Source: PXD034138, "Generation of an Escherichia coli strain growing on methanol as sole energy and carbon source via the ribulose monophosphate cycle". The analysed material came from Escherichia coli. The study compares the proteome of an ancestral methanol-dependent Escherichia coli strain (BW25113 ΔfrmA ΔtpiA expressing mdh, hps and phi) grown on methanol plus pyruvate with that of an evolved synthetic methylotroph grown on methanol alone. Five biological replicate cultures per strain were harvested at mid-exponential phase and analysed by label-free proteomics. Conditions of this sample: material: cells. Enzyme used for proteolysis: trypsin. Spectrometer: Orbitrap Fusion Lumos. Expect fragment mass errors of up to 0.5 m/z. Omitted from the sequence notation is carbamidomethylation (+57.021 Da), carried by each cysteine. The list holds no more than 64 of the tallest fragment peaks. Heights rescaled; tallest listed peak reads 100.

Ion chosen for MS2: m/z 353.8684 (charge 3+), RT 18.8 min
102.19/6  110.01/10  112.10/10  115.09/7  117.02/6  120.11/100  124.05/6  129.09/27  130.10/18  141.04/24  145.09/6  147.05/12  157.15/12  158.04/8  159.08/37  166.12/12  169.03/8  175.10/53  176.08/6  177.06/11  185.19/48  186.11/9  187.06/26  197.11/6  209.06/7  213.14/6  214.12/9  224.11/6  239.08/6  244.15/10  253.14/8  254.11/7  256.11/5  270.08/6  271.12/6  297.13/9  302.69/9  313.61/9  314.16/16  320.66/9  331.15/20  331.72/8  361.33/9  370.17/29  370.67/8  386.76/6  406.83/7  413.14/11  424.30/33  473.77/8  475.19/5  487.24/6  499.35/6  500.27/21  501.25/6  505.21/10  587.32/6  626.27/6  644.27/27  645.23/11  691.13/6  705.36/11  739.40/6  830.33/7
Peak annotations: 175.10 (y1 +R); 166.12 (y2^2 +R); 302.69 (y5^2 +SSV); 424.30 (y8^2 +GEG); 473.77 (y9^2 +V); 213.14 (b2 +LV); 270.08 (b3 +G); 157.15 (y1-H2O); 314.16 (y2-NH3); 499.35 (y4-H2O); 500.27 (y4-NH3); 185.19 (a2); 331.15 (y2 or y6^2); 501.25 (y4-NH3 13C)
Possible identities: {"LVGEGSSVRR": 0.99}
Modified residues: none
Elemental formula: C43H78N16O15
Calculated mass: 1058.5833 Da
Share of listed intensity explained: 30%
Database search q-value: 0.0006
Source protein: Transcriptional repressor NrdR (nrdR, P0A8D2)
Position in protein: 18-27
Protein's organism: Escherichia coli